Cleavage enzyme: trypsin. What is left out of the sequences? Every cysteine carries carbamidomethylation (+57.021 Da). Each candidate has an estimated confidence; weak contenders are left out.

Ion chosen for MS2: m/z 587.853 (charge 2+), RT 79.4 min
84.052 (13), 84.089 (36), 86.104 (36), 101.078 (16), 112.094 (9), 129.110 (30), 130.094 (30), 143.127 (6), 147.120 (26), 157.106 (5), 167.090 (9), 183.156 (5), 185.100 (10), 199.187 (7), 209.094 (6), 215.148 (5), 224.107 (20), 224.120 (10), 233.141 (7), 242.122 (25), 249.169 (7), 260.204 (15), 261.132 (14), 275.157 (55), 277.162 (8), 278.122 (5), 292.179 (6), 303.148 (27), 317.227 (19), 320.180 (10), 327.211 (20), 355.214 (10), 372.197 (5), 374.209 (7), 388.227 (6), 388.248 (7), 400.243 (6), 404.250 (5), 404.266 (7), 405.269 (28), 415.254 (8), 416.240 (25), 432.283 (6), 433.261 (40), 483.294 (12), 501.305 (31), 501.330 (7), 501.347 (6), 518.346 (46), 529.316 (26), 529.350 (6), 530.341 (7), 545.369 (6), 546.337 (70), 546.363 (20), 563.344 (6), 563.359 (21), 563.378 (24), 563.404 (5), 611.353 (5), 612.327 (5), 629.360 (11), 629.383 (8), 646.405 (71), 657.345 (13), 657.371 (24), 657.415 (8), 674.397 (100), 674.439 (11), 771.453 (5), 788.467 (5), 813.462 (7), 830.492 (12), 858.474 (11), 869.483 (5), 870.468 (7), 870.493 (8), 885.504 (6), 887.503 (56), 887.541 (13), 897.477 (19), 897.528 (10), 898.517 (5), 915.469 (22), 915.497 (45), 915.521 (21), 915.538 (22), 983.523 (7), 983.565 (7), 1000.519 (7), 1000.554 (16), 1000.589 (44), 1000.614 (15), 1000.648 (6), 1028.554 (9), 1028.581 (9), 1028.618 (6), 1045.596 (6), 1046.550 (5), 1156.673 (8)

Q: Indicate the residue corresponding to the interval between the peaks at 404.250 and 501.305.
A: With a residue mass of 97.053, proline (P) matches the gap of 97.055.

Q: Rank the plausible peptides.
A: {"RYILQPSGLK": 0.99}

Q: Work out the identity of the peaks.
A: {"b5": 674.397, "a5": 646.405, "b4": 546.337, "a8": 887.503, "a4": 518.346, "b8": 915.497, "y9-H2O": 1000.589, "b3": 433.261, "y5": 501.305, "a3": 405.269, "b2-NH3": 303.148, "b4-NH3": 529.316, "b5-NH3": 657.371, "b8-H2O": 897.477, "y5-H2O": 483.294, "b7": 858.474, "y6": 629.360, "b9": 1028.581, "a2": 292.179, "y4": 404.250, "y6-NH3": 612.327, "y6-H2O": 611.353, "b6": 771.453}